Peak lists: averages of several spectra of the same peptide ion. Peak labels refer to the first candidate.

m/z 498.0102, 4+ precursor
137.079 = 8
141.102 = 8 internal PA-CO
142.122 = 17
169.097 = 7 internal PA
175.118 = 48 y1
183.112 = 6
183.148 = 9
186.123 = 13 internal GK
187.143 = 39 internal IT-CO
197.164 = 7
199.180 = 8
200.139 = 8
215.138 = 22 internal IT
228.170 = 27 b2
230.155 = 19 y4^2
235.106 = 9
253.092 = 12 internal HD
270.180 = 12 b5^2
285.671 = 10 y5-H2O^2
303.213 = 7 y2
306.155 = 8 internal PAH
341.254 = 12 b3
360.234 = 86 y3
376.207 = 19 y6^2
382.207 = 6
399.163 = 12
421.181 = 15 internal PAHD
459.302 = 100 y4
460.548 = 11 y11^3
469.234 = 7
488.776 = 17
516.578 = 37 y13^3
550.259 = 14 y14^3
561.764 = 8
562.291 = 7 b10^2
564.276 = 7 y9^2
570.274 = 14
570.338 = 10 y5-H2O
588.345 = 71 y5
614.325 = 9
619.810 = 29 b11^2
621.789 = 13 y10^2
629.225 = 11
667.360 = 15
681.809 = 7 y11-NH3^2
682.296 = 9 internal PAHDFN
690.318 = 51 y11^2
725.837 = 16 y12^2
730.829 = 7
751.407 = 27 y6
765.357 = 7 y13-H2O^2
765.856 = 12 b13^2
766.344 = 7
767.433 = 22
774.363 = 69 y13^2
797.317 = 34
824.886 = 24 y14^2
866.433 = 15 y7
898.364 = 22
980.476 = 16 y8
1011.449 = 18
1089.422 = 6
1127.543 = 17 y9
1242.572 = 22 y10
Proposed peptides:
#1 VKITPAHDFNDYEVGKR (near certain, 99%)
Intensity explained: 77% | Protein: Valine--tRNA ligase (valS, P07118) | Species: Escherichia coli

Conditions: Source species: Escherichia coli. Acquired with HCD fragmentation.